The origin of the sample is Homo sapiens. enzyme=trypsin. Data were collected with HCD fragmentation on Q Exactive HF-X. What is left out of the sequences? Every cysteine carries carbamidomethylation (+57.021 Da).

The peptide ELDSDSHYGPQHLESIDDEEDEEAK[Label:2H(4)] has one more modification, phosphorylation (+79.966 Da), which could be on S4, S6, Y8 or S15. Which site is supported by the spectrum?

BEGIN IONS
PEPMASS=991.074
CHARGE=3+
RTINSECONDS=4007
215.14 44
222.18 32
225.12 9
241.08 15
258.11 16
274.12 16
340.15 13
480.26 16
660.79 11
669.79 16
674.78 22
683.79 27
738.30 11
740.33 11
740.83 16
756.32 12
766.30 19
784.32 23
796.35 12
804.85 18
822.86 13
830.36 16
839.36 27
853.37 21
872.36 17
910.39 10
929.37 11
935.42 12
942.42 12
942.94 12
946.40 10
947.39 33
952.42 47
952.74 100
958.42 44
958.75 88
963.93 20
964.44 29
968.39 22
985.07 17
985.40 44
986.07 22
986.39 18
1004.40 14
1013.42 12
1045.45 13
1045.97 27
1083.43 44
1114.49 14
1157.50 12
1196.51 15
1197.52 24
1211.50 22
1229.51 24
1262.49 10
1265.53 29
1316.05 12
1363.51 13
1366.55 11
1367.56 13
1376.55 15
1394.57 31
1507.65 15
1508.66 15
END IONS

Checked against b12++ at 683.79, b8 at 947.39 and b11 at 1229.51: S15 fits, no fit for Y8. For b12++ at 683.79, b8 at 947.39 and b11 at 1229.51, S15 gives a match and placement on S6 gives none. Modification at S15 explains b12++ at 683.79, b8 at 947.39 and b11 at 1229.51; modification at S4 does not. The modification is on S15: ELDSDSHYGPQHLES[Phospho]IDDEEDEEAK[Label:2H(4)].

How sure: 99%
Fragment matches: a2 215.14; y2 222.18; b2-H2O 225.12; b3-H2O 340.15; y4 480.26; b12-H2O++ 674.78; b12++ 683.79; b13++ 740.33; b13++ M+1 740.83; a7 756.32; b7-H2O 766.30; b7 784.32; b14-NH3++ 796.35; b14++ 804.85; y14-H3PO4++ 822.86; b15-H3PO4++ 839.36; y7 853.37; b8-H2O 929.37; y16-H3PO4++ 935.42; b8 947.39; p-H3PO4+++ 958.42; p-H3PO4+++ M+1 958.75; y17-H3PO4++ 963.93; y17-H3PO4++ M+1 964.44; y8 968.39; p-H2O+++ 985.07; p-NH3+++ 985.40; b9-H2O 986.39; b9 1004.40; y18-H3PO4++ 1045.45; y9 1083.43; y20-H3PO4++ 1157.50; y10 1196.51; b11-H2O 1211.50; b11 1229.51; y11-H3PO4 1265.53; y23-H3PO4++ 1316.05; y11 1363.51; b12 1366.55; b12 M+1 1367.56; y12-H3PO4 1394.57; y13-H3PO4 1507.65; y13-H3PO4 M+1 1508.66